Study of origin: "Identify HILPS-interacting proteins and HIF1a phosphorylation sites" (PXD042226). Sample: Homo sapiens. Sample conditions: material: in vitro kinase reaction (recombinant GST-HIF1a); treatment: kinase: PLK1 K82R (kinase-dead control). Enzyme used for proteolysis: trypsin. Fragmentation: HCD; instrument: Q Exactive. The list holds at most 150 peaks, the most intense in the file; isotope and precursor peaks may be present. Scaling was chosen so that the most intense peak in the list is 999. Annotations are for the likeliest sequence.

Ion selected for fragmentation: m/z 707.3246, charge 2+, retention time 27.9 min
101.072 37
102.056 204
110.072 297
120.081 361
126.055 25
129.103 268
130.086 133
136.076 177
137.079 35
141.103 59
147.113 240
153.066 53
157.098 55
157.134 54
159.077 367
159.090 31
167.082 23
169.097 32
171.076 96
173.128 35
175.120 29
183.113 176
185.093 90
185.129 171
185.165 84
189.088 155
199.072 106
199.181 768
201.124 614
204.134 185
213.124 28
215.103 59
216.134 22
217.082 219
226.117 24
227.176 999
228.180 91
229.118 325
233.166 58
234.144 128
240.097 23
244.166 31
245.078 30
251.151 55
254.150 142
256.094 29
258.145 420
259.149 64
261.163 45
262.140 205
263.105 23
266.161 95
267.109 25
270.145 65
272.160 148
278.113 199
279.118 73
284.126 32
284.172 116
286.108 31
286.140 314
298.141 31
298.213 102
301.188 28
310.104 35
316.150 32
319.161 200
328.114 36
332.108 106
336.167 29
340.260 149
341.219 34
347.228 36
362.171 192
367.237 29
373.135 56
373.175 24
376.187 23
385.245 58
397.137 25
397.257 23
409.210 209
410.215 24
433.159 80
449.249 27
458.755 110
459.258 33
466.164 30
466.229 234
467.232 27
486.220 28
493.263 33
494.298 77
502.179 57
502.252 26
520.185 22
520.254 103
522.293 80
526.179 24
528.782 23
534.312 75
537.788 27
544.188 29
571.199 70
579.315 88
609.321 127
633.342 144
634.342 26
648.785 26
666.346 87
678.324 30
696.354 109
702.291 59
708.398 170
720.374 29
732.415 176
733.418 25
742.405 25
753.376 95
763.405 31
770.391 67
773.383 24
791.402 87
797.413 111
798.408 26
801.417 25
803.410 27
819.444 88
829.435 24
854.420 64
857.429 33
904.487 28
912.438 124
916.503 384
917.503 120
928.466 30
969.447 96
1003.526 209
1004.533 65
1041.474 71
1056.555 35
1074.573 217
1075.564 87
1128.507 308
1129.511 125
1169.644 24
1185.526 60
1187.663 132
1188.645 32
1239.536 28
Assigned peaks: 147.11 y1 +K, 262.14 y2 +D, 409.21 y3 +F, 522.29 y4 +L, 609.32 y5 +S, 696.35 y6 +S, 797.41 y7 +T, 912.44 y8 +D, 1041.47 y9 +E, 1128.51 y10 +S, 157.10 b1 +[Carbamidomethyl]-V, 286.14 b2 +E, 373.18 b3 +S, 130.09 y1-NH3, 1239.54 y11-H2O, 129.10 a1, 258.15 a2, 332.11 internal SED, 376.19 internal LFD, 433.16 internal SEDT, 102.06 imm. E, 120.08 imm. F, 259.15 a2 M+1, 410.22 y3 M+1, 1129.51 y10 M+1
Ranking:
1. [Carbamidomethyl]-VESEDTSSLFDK: 0.70
2. VE[Carbamidomethyl]SEDTSSLFDK: 0.10
3. VESE[Carbamidomethyl]DTSSLFDK: 0.05
Protein's organism: Homo sapiens; Measured neutral mass: 1412.635 Da